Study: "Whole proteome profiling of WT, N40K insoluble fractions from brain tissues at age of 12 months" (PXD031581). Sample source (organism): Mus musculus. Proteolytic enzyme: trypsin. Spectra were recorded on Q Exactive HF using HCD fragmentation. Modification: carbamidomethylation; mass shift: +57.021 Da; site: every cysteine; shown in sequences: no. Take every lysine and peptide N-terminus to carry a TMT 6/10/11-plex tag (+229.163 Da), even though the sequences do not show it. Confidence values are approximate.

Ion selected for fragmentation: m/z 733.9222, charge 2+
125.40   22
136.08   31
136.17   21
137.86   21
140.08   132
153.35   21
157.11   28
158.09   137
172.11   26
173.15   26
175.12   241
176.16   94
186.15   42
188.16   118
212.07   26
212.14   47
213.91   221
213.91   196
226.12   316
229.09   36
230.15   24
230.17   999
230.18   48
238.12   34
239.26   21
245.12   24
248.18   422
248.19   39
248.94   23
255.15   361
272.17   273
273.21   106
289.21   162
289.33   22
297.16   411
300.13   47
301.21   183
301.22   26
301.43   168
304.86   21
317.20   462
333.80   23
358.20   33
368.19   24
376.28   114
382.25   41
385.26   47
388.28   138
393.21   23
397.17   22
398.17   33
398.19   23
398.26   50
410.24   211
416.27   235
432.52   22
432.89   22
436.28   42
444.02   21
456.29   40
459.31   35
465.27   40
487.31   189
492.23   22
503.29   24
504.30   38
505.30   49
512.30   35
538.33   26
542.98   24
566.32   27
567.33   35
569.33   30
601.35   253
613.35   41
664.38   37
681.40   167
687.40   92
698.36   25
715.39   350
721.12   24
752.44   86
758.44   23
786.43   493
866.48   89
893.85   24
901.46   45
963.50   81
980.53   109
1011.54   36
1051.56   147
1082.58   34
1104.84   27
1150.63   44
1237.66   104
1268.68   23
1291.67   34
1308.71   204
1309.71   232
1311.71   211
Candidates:
#1 SVANNAPQALPR, very high
PTMs: only the fixed ones
Molecular formula: C60[13C]4H108N19[15N]O19
Precursor mass error: +6.4 ppm
Intensity explained: 63%
Backbone bonds with an ion: 10 of 11
From protein: Partitioning defective 3 homolog (Pard3, Q99NH2)
Organism: Mus musculus
Order taken from the database: P7-Q8
Explained peaks: 157.11 y1-18, 158.09 y1-17, 175.12 y1, 226.12 internal-PQ, 229.09 internal-NN, 230.17 intact tag, 255.15 y2-17, 272.17 y2, 289.21 a1, 297.16 internal-APQ, 300.13 internal-ANN, 317.20 b1, 368.19 internal-APQA, 385.26 y3, 388.28 a2, 398.26 b2-18, 410.24 internal-PQAL, 416.27 b2, 456.29 y4, 459.31 a3, 487.31 b3, 567.33 y5-17, 601.35 b4, 664.38 y6-17, 681.40 y6, 687.40 a5, 698.36 b5-17, 715.39 b5, 752.44 y7, 758.44 a6, 786.43 b6, 866.48 y8, 963.50 y9-17, 980.53 y9, 1011.54 b8, 1051.56 y10, 1082.58 b9, 1150.63 y11